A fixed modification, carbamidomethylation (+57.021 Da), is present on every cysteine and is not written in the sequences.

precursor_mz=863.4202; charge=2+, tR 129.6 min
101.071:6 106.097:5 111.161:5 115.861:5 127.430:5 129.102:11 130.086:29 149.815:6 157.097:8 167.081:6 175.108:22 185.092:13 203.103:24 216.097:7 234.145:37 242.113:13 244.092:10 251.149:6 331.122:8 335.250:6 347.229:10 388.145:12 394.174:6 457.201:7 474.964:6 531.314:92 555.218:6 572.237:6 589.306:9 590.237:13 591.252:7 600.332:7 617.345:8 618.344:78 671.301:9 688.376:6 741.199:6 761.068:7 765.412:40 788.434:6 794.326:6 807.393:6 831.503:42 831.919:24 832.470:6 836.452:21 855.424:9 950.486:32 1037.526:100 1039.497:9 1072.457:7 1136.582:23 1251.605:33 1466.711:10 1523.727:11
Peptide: TTGSQDVSNAFSPSISK - secure
Modifications: none | Share of listed intensity explained: 75% | Protein: SEC23-interacting protein (SEC23IP, Q9Y6Y8) | Position in protein: 123-139 | Organism: Homo sapiens | Neutral mass: 1724.826 Da | Order not fixed by the main ion series: S4-Q5, P13-S14, S16-K17
Labelled peaks: 234.145 y2, 347.229 y3, 531.314 y5, 618.344 y6, 765.412 y7, 836.452 y8, 950.486 y9, 1037.526 y10, 1136.582 y11, 1251.605 y12, 1466.711 y14, 1523.727 y15, 203.103 b2, 590.237 b6, 129.102 y1-H2O, 130.086 y1-NH3, 600.332 y6-H2O, 185.092 b2-H2O, 242.113 b3-H2O, 457.201 b5-H2O, 572.237 b6-H2O, 671.301 b7-H2O, 175.108 a2, 216.097 int SQ, 244.092 int QD, 331.122 int SQD, 388.145 int GSQD, 101.071 Q immonium

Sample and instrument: Biological source: Homo sapiens. Conditions of this sample: fraction: 03. The fragments were produced by HCD.